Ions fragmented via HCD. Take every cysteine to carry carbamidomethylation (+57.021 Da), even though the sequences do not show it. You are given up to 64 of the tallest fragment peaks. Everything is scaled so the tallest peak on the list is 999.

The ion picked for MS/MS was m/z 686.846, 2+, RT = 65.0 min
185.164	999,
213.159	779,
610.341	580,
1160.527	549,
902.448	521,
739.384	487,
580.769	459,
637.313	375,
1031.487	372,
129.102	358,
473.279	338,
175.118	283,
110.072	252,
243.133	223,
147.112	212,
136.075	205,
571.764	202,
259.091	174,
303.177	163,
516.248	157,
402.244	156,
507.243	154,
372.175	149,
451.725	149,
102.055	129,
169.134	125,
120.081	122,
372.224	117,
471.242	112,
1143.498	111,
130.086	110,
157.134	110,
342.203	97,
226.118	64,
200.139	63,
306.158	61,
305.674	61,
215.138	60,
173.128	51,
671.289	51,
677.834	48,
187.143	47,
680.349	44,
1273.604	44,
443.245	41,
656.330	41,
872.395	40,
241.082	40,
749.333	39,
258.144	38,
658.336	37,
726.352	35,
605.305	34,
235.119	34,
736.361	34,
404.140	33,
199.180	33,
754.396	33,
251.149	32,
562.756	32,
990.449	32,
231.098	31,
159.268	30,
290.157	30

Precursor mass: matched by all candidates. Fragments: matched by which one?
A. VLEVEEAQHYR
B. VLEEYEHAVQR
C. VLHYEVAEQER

Option B.

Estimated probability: 99%
Explained peaks: 102.055 -> imm E; 110.072 -> imm H; 136.075 -> imm Y; 175.118 -> y1; 185.164 -> a2; 213.159 -> b2; 215.138 -> internal LE-CO; 231.098 -> internal EE-CO; 241.082 -> internal EE-H2O; 243.133 -> internal LE; 259.091 -> internal EE; 303.177 -> y2; 305.674 -> y5++; 342.203 -> b3; 372.175 -> internal LEE; 402.244 -> y3; 451.725 -> y7++; 471.242 -> b4; 473.279 -> y4; 507.243 -> y8-H2O++; 516.248 -> y8++; 571.764 -> y9-H2O++; 580.769 -> y9++; 610.341 -> y5; 637.313 -> y10++; 677.834 -> precursor-H2O++; 739.384 -> y6; 902.448 -> y7; 1031.487 -> y8; 1143.498 -> y9-NH3; 1160.527 -> y9; 1273.604 -> y10